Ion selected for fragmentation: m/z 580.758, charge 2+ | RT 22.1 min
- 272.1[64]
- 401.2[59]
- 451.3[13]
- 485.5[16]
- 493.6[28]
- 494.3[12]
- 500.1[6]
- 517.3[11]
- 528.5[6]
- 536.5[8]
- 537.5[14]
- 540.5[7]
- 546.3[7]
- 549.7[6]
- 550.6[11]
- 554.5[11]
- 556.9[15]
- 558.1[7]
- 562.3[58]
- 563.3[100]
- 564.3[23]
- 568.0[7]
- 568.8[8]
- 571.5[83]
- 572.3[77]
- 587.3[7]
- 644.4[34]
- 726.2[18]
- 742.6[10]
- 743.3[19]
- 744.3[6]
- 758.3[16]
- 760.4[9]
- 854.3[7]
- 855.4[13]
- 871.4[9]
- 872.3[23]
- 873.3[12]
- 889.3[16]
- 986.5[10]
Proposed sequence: SSNNNGWEPR
Confidence: 99%
Elemental formula: C47H69N17O18; Calculated monoisotopic mass: 1159.5006 Da; Observed mass: 1159.501 Da
Fragment annotation: y2+ = 272.1, y3+ = 401.2, y8++ = 493.6, b5-NH3+ = 500.1, b5+ = 517.3, y9++ = 537.5, a6+ = 546.3, p-H2O++ = 571.5, y4+ = 587.3, y5+ = 644.4, b7-NH3+ = 743.3, b7-NH3+ isotope = 744.3, y6+ = 758.3, b7+ = 760.4, y7-H2O+ = 854.3, y7-NH3+ = 855.4, y7+ = 872.3, y7+ isotope = 873.3, b8+ = 889.3, y8+ or b9+ = 986.5

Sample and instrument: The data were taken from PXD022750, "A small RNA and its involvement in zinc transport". In terms of species, the sample is from Haloferax volcanii. Sample conditions: strain: H66; genotype: wild type; material: cells; extract: cytosolic fraction; medium: Hv-Ca medium with uracil; time: exponential phase (OD650 0.6-0.74). Digested with trypsin. Instrument used: LTQ Orbitrap Velos. Fragmentation used: CID. Fragment m/z values are accurate only to about 0.5.